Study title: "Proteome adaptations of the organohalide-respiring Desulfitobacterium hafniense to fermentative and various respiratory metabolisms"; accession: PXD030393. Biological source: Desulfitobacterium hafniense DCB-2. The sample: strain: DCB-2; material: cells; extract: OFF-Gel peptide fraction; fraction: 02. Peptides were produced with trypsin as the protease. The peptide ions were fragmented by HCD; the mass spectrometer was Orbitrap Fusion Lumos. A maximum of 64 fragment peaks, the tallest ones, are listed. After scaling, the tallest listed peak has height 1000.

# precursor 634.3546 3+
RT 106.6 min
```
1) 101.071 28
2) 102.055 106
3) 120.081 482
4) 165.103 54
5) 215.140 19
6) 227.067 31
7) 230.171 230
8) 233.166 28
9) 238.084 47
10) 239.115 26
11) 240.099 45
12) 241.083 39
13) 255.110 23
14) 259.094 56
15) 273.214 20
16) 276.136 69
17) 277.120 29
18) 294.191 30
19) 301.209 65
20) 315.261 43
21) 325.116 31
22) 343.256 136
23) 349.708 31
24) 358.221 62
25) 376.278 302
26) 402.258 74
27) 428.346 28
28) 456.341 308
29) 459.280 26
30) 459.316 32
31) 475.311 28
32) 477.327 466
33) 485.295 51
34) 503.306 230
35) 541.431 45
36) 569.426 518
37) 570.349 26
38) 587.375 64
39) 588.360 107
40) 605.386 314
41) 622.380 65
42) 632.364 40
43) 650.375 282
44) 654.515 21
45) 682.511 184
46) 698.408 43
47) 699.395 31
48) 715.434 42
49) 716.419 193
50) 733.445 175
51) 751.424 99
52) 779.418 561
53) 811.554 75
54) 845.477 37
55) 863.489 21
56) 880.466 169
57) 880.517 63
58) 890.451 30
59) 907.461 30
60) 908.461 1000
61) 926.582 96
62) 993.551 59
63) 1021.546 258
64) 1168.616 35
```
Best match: (tmt)-ATTFEELFQQTK(tmt)
Confidence: very strong, 99%
Mods: a TMT 6/10/11-plex tag on the N-terminus and a TMT 6/10/11-plex tag on K12
Molecular formula: C81[13C]8H139N17[15N]2O26
Calculated mass: 1900.0348 Da
Matched intensity: 75%
Bond coverage: 11 of 11
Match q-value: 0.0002
Protein match: Putative RNA methylase (Dhaf_3242, B8G1K8)
Protein positions: 68-79
Organism: Desulfitobacterium hafniense
Precursor neutral mass: 1900.042 Da
Residues the ladder does not order: none
Matched peaks:
```
1) 101.071 28 "Q immonium"
2) 102.055 106 "E immonium"
3) 120.081 482 "F immonium"
4) 165.103 54 "?"
5) 215.140 19 "?"
6) 227.067 31 "?"
7) 230.171 230 "whole tag"
8) 233.166 28 "?"
9) 238.084 47 "?"
10) 239.115 26 "?"
11) 240.099 45 "?"
12) 241.083 39 "internal EE-H2O"
13) 255.110 23 "?"
14) 259.094 56 "internal EE"
15) 273.214 20 "a1"
16) 276.136 69 "internal FQ"
17) 277.120 29 "internal FE"
18) 294.191 30 "y3-H2O++"
19) 301.209 65 "b1"
20) 315.261 43 "?"
21) 325.116 31 "?"
22) 343.256 136 "?"
23) 349.708 31 "?"
24) 358.221 62 "y4-H2O++"
25) 376.278 302 "y1"
26) 402.258 74 "b2"
27) 428.346 28 "?"
28) 456.341 308 "?"
29) 459.280 26 "?"
30) 459.316 32 "y2-H2O"
31) 475.311 28 "a3"
32) 477.327 466 "y2"
33) 485.295 51 "b3-H2O"
34) 503.306 230 "b3"
35) 541.431 45 "?"
36) 569.426 518 "?"
37) 570.349 26 "?"
38) 587.375 64 "y3-H2O"
39) 588.360 107 "y3-NH3"
40) 605.386 314 "y3"
41) 622.380 65 "a4"
42) 632.364 40 "b4-H2O"
43) 650.375 282 "b4"
44) 654.515 21 "?"
45) 682.511 184 "?"
46) 698.408 43 "?"
47) 699.395 31 "?"
48) 715.434 42 "y4-H2O"
49) 716.419 193 "y4-NH3"
50) 733.445 175 "y4"
51) 751.424 99 "a5"
52) 779.418 561 "b5"
53) 811.554 75 "?"
54) 845.477 37 "?"
55) 863.489 21 "y5-NH3"
56) 880.466 169 "a6"
57) 880.517 63 "y5"
58) 890.451 30 "b6-H2O"
59) 907.461 30 "?"
60) 908.461 1000 "b6"
61) 926.582 96 "?"
62) 993.551 59 "a7"
63) 1021.546 258 "b7"
64) 1168.616 35 "b8"
```